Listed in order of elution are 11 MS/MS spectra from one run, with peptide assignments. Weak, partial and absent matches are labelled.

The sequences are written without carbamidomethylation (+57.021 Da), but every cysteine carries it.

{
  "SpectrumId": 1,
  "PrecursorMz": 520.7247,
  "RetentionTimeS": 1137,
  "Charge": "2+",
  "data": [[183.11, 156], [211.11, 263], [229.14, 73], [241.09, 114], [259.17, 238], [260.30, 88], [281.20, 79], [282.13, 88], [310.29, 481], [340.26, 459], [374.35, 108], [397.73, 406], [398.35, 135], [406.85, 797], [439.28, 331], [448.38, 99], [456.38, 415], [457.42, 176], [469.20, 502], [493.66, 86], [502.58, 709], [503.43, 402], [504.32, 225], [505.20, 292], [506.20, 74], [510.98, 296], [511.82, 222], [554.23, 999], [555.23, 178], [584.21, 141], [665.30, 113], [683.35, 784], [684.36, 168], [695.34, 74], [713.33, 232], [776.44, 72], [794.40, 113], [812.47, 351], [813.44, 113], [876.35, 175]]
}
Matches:
#1 EVEEDEYK: 0.98
PTMs: none
Explained intensity: 62%
Bonds covered: 6 of 7
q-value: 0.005
Taxon: Homo sapiens
Assignments: y4 = 554.23 | y6++ = 406.85 | y5 = 683.35 | b4-H2O = 469.20 | y2 = 310.29 | b3-H2O = 340.26 | y7++ = 456.38 | y6 = 812.47 | y3 = 439.28 | b2-H2O = 211.11 | b6-H2O = 713.33 | y4 13C = 555.23 | b7-H2O = 876.35 | y5 13C = 684.36 | b5-H2O = 584.21 | y5-H2O = 665.30 | y6 13C = 813.44 | y6-H2O = 794.40 | b2 = 229.14

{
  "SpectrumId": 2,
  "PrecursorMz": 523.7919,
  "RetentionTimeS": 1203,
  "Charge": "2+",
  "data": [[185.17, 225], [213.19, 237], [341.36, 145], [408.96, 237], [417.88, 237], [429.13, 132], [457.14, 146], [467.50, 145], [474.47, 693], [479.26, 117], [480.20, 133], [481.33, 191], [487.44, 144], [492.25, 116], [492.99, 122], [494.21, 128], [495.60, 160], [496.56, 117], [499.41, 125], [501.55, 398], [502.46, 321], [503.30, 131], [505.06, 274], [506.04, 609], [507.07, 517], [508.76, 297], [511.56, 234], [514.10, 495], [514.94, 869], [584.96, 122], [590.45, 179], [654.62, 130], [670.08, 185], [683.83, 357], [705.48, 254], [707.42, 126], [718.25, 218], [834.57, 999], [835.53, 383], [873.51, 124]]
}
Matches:
#1 VLEDSDLKK: 0.70
Assignments: y7 = 834.57 | prec-H2O++ = 514.94 | y8++ = 474.47 | y7 13C = 835.53 | y6 = 705.48 | y7++ = 417.88 | b2 = 213.19 | a2 = 185.17 | y5 = 590.45

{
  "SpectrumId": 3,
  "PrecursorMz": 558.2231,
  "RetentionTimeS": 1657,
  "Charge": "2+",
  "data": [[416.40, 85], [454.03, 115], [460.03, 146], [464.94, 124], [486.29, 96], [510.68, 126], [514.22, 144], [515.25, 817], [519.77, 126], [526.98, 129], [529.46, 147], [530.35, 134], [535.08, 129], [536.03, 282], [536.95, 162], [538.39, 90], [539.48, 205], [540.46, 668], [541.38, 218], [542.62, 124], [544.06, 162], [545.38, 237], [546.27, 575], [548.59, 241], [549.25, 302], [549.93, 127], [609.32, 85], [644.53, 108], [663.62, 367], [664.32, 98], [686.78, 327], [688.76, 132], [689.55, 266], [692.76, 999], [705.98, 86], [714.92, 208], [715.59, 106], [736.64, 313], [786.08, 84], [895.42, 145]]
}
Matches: no reliable match

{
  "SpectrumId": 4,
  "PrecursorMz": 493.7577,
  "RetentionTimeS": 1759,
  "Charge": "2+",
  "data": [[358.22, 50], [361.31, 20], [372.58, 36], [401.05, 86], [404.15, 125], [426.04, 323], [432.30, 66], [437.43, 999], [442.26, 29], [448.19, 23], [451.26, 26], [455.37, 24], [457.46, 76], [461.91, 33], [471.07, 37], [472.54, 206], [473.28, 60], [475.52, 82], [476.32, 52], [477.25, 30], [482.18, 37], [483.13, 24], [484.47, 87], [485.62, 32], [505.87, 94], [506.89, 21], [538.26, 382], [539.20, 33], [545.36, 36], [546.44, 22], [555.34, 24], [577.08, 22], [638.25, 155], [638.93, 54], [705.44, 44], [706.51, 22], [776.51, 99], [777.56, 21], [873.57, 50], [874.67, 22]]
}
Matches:
#1 IPACIAGER: 0.90
PTMs: only the fixed ones
Explained intensity: 39%
Bonds covered: 6 of 8
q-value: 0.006
Assignments: y8++ = 437.43 | y7 = 776.51 | y4 = 432.30 | y8 = 873.57 | y6 = 705.44 | y5 = 545.36 | b4 = 442.26 | b5 = 555.34 | y6 13C = 706.51 | y8 13C = 874.67 | y7 13C = 777.56 | y3 = 361.31

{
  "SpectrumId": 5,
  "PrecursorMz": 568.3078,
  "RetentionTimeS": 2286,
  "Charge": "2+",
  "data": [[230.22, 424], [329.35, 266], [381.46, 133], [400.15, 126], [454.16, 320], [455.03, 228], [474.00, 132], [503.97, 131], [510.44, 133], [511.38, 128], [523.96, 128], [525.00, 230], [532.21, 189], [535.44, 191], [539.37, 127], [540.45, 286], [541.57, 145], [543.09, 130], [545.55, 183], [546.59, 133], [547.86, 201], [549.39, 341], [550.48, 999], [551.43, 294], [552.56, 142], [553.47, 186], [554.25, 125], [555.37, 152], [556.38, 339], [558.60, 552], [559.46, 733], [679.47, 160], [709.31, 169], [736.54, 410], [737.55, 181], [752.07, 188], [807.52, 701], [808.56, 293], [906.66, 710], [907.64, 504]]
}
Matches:
#1 TQVAGGQLSFK: 0.70
Assignments: prec-H2O++ = 559.46 | y9 = 906.66 | y8 = 807.52 | y9 13C = 907.64 | b2 = 230.22 | y7 = 736.54 | y9++ = 454.16 | y8 13C = 808.56 | b3 = 329.35 | y6 = 679.47 | y3 = 381.46

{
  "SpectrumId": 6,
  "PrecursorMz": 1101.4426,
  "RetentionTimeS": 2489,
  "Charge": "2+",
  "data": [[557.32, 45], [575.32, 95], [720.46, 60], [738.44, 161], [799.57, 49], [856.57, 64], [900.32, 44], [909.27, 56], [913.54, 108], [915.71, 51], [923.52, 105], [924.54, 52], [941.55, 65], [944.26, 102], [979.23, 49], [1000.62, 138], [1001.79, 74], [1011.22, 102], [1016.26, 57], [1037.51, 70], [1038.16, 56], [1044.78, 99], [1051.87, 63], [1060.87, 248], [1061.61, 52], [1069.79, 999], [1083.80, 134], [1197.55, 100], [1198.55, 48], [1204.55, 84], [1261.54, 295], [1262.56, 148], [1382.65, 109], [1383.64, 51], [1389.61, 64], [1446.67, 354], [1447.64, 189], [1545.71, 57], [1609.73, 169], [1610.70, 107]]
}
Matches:
#1 GGGGSGGYYGQGGM(+15.99)SGGGWR(+14.02)GM(+15.99)Y: 0.98
PTMs: oxidation on M14, methylation on R20 and oxidation on M22
Explained intensity: 55%
Bonds covered: 14 of 22
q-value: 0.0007
Taxon: Homo sapiens
Assignments: y14 = 1446.67 | y12 = 1261.54 | y14 13C = 1447.64 | y15 = 1609.73 | b9-H2O = 738.44 | y12 13C = 1262.56 | y9 = 1000.62 | y8 = 913.54 | y15 13C = 1610.70 | b11-H2O = 923.52 | b22++ = 1011.22 | y18++ = 944.26 | y21++ = 1044.78 | b8-H2O = 575.32 | y11 = 1204.55 | y9 13C = 1001.79 | b13-H2O = 1037.51 | b11 = 941.55 | y7 = 856.57 | y13 = 1389.61 | y20++ = 1016.26 | y17++ = 915.71 | y6 = 799.57

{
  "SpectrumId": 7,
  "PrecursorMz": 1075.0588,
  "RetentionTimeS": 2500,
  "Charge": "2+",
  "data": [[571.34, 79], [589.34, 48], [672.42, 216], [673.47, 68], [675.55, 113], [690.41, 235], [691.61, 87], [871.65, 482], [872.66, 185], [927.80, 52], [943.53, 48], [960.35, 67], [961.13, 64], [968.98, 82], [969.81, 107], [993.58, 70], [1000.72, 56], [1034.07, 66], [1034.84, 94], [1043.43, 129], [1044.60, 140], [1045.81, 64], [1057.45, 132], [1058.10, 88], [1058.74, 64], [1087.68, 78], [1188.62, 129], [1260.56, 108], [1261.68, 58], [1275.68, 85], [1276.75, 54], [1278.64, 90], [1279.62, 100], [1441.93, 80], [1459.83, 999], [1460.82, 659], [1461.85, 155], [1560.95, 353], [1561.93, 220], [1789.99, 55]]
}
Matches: unknown

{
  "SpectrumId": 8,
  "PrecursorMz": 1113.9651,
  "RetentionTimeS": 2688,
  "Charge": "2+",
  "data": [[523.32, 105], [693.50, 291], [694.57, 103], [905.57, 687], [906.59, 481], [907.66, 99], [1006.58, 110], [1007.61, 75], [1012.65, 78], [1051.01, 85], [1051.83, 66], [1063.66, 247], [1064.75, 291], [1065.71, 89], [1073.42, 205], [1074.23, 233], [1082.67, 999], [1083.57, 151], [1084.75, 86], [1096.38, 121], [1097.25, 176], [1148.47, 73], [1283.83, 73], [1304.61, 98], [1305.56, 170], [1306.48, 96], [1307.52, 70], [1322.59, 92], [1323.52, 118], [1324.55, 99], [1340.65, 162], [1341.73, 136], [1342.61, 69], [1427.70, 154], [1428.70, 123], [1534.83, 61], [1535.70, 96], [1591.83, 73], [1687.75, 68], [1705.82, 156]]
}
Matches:
#1 M(+15.99)GM(+15.99)GNNYSGGYGTPDGLGGYGR(+14.02): 0.90
PTMs: oxidation on M1, oxidation on M3 and methylation on R22
Explained intensity: 49%
Bonds covered: 8 of 21
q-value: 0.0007
Taxon: Homo sapiens
Assignments: y9 = 905.57 | y9 13C = 906.59 | y7 = 693.50 | y11 = 1063.66 | b13-NH3 = 1305.56 | y14 = 1340.65 | y15 = 1427.70 | y14 13C = 1341.73 | y15 13C = 1428.70 | y10 = 1006.58 | y5 or b5 = 523.32 | y7 13C = 694.57 | b13-H2O = 1304.61 | b13-NH3 13C = 1306.48 | b13 = 1322.59 | y10 13C = 1007.61 | b16 = 1591.83 | y13 = 1283.83 | b15 = 1534.83

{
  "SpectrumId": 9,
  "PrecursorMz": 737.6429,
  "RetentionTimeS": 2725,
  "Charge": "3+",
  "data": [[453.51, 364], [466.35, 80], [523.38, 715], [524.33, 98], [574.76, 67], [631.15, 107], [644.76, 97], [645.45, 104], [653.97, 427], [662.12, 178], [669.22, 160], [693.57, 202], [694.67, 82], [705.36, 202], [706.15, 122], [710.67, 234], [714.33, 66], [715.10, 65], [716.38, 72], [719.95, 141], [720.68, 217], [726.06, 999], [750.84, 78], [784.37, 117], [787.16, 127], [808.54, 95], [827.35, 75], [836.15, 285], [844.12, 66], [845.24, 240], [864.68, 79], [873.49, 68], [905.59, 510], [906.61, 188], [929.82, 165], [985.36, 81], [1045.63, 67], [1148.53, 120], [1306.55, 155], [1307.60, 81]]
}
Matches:
#1 M(+15.99)GMGNNYSGGYGTPDGLGGYGR(+14.02): 0.45
#2 MGM(+15.99)GNNYSGGYGTPDGLGGYGR(+14.02): 0.40
The doubt is over which residue is modified.
Taxon: Homo sapiens
Assignments (top candidate): y5 = 523.38 | y9 = 905.59 | b13++ = 653.97 | y9++ = 453.51 | b17-H2O++ = 836.15 | b17++ = 845.24 | y7 or b14-H2O++ = 693.57 | y9 13C = 906.61 | y14-H2O++ = 662.12 | b13 = 1306.55 | y16-H2O++ = 787.16 | b11 = 1148.53 | b7 = 784.37 | y5 13C = 524.33 | b13-H2O++ = 644.76 | y8 = 808.54 | b13 13C = 1307.60 | b10 = 985.36 | y4 = 466.35 | b18-H2O++ = 864.68 | b15-H2O++ = 750.84 | b18++ = 873.49 | y11-H2O = 1045.63 | b11++ = 574.76 | y17-H2O++ = 844.12 | y15++ = 714.33

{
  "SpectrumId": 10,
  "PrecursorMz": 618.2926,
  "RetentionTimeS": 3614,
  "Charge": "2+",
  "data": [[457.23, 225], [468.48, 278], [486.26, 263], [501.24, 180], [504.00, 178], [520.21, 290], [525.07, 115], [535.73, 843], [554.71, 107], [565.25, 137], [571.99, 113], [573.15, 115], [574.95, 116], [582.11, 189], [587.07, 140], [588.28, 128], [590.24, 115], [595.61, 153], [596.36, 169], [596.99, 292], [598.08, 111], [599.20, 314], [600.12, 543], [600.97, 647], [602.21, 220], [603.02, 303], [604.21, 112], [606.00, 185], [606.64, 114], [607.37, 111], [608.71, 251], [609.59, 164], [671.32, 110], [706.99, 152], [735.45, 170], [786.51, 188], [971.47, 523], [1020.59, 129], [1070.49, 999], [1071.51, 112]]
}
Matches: no confident match

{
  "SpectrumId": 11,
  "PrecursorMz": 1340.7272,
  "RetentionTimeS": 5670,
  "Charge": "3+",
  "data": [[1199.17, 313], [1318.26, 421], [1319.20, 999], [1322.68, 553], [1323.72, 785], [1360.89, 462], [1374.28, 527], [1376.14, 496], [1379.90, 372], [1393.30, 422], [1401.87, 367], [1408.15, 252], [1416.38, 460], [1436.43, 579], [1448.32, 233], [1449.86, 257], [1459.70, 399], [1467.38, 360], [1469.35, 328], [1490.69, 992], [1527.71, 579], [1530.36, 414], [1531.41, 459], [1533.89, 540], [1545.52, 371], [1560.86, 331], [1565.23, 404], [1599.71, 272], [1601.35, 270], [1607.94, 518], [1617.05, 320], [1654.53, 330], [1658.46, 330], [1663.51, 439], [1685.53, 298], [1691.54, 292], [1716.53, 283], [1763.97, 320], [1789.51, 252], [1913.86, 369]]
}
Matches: unidentified

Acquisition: This sample is of Homo sapiens origin. The study maps monomethyl-arginine and asymmetric dimethyl-arginine sites at proteome level in colorectal cancer tissue. Tissue extracts from 10 patients with stage II and III disease were pooled, digested, and methylarginine peptides were enriched with either an MMA or an ADMA motif antibody kit. Each enrichment was analysed by replicate injections. The sample: material: colon tumour tissue, pooled from 10 patients; clinical group: colorectal cancer stage II and III. enzyme=trypsin. For these measurements the instrument was LTQ Orbitrap Velos and fragmentation was done by CID. The fragment scans are low resolution (about ±0.5 m/z).